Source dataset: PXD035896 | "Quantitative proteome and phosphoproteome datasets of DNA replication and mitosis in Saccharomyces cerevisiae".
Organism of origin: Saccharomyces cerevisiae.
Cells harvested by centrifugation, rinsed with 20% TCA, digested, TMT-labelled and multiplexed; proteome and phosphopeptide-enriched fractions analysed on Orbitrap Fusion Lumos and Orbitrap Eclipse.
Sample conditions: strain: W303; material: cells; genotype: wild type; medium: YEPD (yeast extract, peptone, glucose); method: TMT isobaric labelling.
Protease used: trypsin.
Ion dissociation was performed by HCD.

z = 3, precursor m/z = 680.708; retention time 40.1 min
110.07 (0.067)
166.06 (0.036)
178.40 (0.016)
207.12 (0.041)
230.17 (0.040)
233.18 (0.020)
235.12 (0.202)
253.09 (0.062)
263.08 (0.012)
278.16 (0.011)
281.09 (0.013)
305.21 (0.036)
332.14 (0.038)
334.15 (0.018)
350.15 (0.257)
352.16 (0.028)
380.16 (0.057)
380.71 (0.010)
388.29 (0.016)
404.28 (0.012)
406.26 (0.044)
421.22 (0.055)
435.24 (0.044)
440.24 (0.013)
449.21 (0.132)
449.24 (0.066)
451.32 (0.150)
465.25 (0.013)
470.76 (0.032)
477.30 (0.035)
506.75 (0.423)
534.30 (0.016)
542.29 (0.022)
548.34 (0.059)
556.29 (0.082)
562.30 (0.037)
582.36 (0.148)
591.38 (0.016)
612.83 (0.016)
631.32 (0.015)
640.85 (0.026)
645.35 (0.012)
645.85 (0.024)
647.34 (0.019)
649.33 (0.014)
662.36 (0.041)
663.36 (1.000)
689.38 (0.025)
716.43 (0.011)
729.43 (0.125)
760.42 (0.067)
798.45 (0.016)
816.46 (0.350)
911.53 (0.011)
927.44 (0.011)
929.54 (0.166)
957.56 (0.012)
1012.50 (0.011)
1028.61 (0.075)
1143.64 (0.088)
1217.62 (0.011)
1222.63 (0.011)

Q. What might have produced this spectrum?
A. [+304.2071]-TAADPHDVISFMK[+304.2071] (very strong, 99%)

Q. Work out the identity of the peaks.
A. {"110.07": "imm(H)", "207.12": "int PH-CO", "235.12": "int PH", "253.09": "int HD", "305.21": "whole tag", "350.15": "int DPH", "352.16": "int HDV", "406.26": "b1", "440.24": "b6-H2O++", "449.21": "int PHDV", "449.24": "b6++", "451.32": "y1", "465.25": "int HDVI", "477.30": "b2", "506.75": "b7++", "548.34": "b3", "556.29": "b8++", "562.30": "int PHDVI", "582.36": "y2", "612.83": "b9++", "640.85": "y8++", "645.35": "b4-H2O", "647.34": "b10-H2O++", "649.33": "int PHDVIS", "663.36": "b4", "689.38": "y9++", "729.43": "y3", "760.42": "b5", "798.45": "y4-H2O", "816.46": "y4", "911.53": "y5-H2O", "929.54": "y5", "1012.50": "b7", "1028.61": "y6", "1143.64": "y7"}

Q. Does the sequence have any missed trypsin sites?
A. No missed sites.

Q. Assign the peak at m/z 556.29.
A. The peak at m/z 556.29 is b8++: the first 8 residues (TAADPHDV), charge 2+.

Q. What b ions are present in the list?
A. b1, b2, b3, b4, b5, b6, b7, b8 and b9.